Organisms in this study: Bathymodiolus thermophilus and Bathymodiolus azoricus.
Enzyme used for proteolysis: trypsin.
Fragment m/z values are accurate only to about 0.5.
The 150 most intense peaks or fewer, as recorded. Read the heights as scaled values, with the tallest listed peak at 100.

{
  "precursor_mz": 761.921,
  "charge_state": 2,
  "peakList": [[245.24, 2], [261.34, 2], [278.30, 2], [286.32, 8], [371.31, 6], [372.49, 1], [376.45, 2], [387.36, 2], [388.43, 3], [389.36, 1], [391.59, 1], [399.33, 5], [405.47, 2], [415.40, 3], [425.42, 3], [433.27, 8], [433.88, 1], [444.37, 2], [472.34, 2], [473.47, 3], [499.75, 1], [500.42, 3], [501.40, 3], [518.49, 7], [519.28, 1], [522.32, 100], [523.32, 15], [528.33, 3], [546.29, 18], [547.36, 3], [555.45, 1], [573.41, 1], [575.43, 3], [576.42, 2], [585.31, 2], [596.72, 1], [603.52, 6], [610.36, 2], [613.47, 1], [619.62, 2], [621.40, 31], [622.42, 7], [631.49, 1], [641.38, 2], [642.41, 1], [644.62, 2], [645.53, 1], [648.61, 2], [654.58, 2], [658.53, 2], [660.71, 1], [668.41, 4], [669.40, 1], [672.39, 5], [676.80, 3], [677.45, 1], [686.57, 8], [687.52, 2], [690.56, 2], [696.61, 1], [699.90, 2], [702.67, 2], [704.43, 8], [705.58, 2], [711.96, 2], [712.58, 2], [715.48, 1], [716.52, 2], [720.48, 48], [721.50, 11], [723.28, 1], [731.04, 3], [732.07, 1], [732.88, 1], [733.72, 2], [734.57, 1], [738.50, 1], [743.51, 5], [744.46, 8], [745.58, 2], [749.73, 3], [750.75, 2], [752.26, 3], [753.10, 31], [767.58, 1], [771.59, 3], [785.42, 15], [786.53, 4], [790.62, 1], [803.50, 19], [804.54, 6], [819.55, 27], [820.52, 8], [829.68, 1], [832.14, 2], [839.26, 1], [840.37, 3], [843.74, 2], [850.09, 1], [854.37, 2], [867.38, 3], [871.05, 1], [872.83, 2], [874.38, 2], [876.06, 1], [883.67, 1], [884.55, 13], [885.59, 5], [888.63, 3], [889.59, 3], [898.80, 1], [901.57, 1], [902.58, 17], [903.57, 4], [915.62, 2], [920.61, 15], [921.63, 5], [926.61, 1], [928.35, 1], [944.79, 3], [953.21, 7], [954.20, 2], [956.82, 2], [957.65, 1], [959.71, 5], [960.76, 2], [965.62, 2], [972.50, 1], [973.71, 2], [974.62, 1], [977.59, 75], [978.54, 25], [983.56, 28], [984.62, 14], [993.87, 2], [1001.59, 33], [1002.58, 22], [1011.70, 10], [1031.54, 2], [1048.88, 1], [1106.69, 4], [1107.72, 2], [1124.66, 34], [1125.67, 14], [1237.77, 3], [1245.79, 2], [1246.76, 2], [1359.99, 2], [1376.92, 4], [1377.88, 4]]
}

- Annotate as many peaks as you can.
  y3 +FMK	425.42
y4 +P	522.32
y5 +V	621.40
y6 +V	720.48
y7 +V	819.55
y8 +T	920.61
y9 +G	977.59
y10 +F	1124.66
y11 +L	1237.77
b3 +IGD	286.32
b4 +L	399.33
b5 +F	546.29
b7 +GT	704.43
b8 +V	803.50
b9 +V	902.58
b10 +V	1001.59
b13 +PFM	1376.92
y10-H2O	1106.69
b5-H2O	528.33
b8-H2O	785.42
b9-H2O	884.55
b10-H2O	983.56
a4	371.31
a6	575.43
parent-H2O++	753.10
y4 isotope	523.32
b5 isotope	547.36
y5 isotope	622.42
y6 isotope	721.50
b8-H2O isotope	786.53
b8 isotope	804.54
y7 isotope	820.52
b9-H2O isotope	885.59
y8 isotope	921.63
y9 isotope	978.54
b10-H2O isotope	984.62
b10 isotope	1002.58
y10 isotope	1125.67
b13 isotope	1377.88

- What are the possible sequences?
  IGDLFGTVVVPFMK [99%]

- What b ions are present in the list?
  b3, b4, b5, b7, b8, b9, b10 and b13.

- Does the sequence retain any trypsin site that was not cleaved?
  No site was missed.